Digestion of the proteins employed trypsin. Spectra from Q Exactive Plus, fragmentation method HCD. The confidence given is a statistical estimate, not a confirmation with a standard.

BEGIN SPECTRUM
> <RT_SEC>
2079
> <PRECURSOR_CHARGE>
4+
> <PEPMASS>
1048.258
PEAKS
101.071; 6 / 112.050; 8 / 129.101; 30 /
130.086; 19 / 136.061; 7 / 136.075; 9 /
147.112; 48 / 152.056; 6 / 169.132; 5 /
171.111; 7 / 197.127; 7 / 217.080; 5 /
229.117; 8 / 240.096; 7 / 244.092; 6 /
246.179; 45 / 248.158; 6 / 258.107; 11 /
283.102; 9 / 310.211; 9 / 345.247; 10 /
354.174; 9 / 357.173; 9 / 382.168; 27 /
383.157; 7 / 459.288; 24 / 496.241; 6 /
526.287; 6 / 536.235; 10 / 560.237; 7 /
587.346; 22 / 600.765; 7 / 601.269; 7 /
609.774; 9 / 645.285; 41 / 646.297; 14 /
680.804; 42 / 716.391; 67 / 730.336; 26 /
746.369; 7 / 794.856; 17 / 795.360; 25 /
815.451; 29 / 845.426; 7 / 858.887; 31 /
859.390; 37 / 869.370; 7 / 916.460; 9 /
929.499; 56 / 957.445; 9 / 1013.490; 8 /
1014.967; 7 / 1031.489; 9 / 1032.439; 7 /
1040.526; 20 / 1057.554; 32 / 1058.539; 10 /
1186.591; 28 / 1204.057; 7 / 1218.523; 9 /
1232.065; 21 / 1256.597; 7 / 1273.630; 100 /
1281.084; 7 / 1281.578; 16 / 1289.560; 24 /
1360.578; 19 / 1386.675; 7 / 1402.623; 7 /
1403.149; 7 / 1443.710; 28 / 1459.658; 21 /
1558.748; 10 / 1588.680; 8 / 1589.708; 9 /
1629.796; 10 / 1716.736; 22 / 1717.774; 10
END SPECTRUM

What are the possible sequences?
TESHREEYSVAAVEQPVISEYGVADGISEQNVEQNVVK
Certainty: confident, 99%

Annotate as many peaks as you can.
{"147.112": "y1", "246.179": "y2", "345.247": "y3", "459.288": "y4", "587.346": "y5", "716.391": "y6", "815.451": "y7", "929.499": "y8", "1057.554": "y9", "1186.591": "y10", "1273.630": "y11", "1443.710": "y13", "1558.748": "y14", "1629.796": "y15", "869.370": "b7", "1032.439": "b8", "560.237": "b9(2+)", "1218.523": "b10", "609.774": "b10(2+)", "1289.560": "b11", "645.285": "b11(2+)", "680.804": "b12(2+)", "1459.658": "b13", "730.336": "b13(2+)", "794.856": "b14(2+)", "858.887": "b15(2+)", "1013.490": "b18(2+)", "1281.084": "b23(2+)", "1402.623": "b26(2+)", "129.101": "y1-18", "130.086": "y1-17", "1040.526": "y9-17", "1256.597": "y11-17", "600.765": "b10-18(2+)", "169.132": "internal PV-28", "171.111": "internal VA", "197.127": "internal PV", "217.080": "internal ES", "229.117": "internal VE", "240.096": "internal EQ-18", "244.092": "internal ADG", "258.107": "internal EQ", "310.211": "internal PVI", "357.173": "internal VEQ", "101.071": "Q immonium", "136.075": "Y immonium", "601.269": "b10-18(2+) isotope", "795.360": "b14(2+) isotope", "859.390": "b15(2+) isotope", "1281.578": "b23(2+) isotope"}